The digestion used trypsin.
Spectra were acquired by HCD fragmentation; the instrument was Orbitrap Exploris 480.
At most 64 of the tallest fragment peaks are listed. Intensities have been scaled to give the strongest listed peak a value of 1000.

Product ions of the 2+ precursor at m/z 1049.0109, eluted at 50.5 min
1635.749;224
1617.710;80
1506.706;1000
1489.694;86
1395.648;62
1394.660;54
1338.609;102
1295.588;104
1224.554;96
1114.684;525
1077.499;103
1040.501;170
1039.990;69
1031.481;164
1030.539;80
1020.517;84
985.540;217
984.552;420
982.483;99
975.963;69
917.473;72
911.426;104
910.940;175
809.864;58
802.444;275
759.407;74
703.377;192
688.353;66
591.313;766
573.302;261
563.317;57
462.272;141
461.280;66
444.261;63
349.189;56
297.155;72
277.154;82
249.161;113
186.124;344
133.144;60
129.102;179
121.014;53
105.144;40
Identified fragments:
y4: 461.280
y8: 703.377
y9: 802.444
y10: 917.473
y11: 1077.499
y12: 1224.554
y13: 1338.609
y15: 1506.706
y16: 1635.749
y18^2: 910.940
b2: 277.154
b4: 462.272
b5: 591.313
b7: 759.407
b9: 1020.517
b11: 1295.588
b12: 1394.660
b18^2: 911.426
b19^2: 975.963
y1-H2O: 129.102
y15-NH3: 1489.694
y16-H2O: 1617.710
b4-H2O: 444.261
b5-H2O: 573.302
b16-H2O^2: 809.864
a2: 249.161
a5: 563.317
p-H2O^2: 1039.990
p-NH3^2: 1040.501
internal GK: 186.124
internal YGK: 349.189
ID: LYGKEPANFC(+57.02)DVGGGAGKEK
Confidence: secure, 99%
Runners-up: none found
Modifications: carbamidomethylation on C10
Monoisotopic mass: 2095.9997 Da
Mass error: +3.6 ppm
Intensity explained: 74%
Cleavages seen: 12 of 19
Measured neutral mass: 2096.007 Da